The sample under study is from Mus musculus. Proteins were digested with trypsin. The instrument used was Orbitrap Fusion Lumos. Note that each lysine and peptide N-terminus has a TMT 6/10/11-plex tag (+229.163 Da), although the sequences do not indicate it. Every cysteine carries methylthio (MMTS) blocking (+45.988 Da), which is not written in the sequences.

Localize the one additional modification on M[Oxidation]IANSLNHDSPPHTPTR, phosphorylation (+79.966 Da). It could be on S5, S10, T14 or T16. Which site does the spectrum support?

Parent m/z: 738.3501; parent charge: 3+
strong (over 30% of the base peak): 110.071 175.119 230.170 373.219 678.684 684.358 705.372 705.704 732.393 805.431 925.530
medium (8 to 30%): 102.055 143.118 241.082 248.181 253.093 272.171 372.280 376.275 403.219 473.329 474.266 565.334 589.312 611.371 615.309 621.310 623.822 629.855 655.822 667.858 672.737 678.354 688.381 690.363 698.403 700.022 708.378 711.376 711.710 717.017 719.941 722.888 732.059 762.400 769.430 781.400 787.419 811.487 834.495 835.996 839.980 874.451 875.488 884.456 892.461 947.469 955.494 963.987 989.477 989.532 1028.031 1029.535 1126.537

Modification site S10, peptide M[Oxidation]IANSLNHDS[Phospho]PPHTPTR. A fit to y7²⁺ at 403.219, y6 at 708.378 and y7 at 805.431 is obtained with S10 and not with T14. ion(s): b9²⁺ at 621.310, b6 at 875.488 and b7 at 989.532 | fits: S10 | does not fit: S5. The ions y3 at 373.219, y7²⁺ at 403.219 and y7 at 805.431 fit S10 and not T16.

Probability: 99%
Peak assignments: Imm-H = 110.07, y1 = 175.12, whole tag = 230.17, y3 = 373.22, y7²⁺ = 403.22, y4 = 474.27, b4-CH4SO = 611.37, b9²⁺ = 621.31, b10-H3PO4²⁺ = 655.82, y6-H2O = 690.36, b5-CH4SO = 698.40, y6 = 708.38, prec-CH4SO³⁺ = 717.02, b5 = 762.40, y7-H2O = 787.42, y7 = 805.43, b6-CH4SO = 811.49, y8-H3PO4 = 874.45, b6 = 875.49, b7-CH4SO = 925.53, y9-H3PO4 = 989.48, b7 = 989.53, y10-H3PO4 = 1126.54